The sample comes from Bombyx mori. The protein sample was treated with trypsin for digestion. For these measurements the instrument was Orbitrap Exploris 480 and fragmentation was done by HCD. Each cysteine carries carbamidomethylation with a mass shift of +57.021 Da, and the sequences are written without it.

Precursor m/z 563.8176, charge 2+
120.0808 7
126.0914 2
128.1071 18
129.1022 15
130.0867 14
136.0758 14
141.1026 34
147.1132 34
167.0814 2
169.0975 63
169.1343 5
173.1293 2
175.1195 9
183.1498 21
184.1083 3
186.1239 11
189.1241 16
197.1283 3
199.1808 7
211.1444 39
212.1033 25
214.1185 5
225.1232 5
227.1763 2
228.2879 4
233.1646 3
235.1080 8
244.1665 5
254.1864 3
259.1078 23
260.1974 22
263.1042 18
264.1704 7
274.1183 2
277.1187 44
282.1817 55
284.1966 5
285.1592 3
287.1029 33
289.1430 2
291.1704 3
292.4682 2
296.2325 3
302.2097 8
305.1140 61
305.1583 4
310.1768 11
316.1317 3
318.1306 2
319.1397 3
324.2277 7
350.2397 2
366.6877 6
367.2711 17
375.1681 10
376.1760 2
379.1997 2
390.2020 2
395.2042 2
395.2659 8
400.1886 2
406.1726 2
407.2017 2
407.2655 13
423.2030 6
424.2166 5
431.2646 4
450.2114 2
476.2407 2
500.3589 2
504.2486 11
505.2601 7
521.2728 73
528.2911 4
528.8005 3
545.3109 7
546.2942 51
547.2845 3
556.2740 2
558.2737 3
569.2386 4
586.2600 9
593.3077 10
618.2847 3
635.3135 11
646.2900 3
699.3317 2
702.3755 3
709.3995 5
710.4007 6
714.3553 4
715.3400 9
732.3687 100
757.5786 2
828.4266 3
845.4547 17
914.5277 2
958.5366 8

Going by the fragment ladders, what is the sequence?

Precursor m/z 563.8176 at 2+ works out to 1125.621 Da neutral mass.

We read the y series from the C-terminus, starting from water plus a proton (19.018):
y1 147.1132: +128.0954 = K
y2 310.1768: +163.0636 = Y
y3 424.2166: +114.0398 = N
y4 521.2728: +97.0562 = P
y5 635.3135: +114.0407 = N
y6 732.3687: +97.0552 = P
y7 845.4547: +113.0860 = L/I
y8 958.5366: +113.0819 = L/I
Step from the final y ion to the whole peptide (MH+): 168.09 = a gap that could be A + P

Reading from the N-terminal end, the b series starts at a proton (1.007):
b2 169.0975: +168.0902 = a gap that could be A + P
b3 282.1817: +113.0842 = L/I
b4 395.2659: +113.0842 = L/I

The steps fix [gap 168.0902]LLPNPNYK, where a mass stands for residues that they leave open. L = Leu or Ile.

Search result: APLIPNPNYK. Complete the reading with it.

The gap of 168.0902 is AP, calculated 168.090.
Calculated mass 1125.618 Da; observed 1125.621 Da.

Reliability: 0.99
Annotated peaks: 129.1022 [y1-H2O], 130.0867 [y1-NH3], 136.0758 [immonium Y], 141.1026 [a2], 147.1132 [y1], 169.0975 [b2], 183.1498 [PL-CO internal], 184.1083 [PN-CO internal], 199.1808 [LI-CO internal], 211.1444 [PL internal], 212.1033 [PN internal], 227.1763 [LI internal], 254.1864 [a3], 264.1704 [b3-H2O], 282.1817 [b3], 310.1768 [y2], 324.2277 [PLI internal], 366.6877 [y6++], 367.2711 [a4], 375.1681 [PNY internal], 395.2659 [b4], 424.2166 [y3], 504.2486 [y4-NH3], 521.2728 [y4], 586.2600 [PNPNY internal], 618.2847 [y5-NH3], 635.3135 [y5], 715.3400 [y6-NH3], 732.3687 [y6], 828.4266 [y7-NH3], 845.4547 [y7], 958.5366 [y8]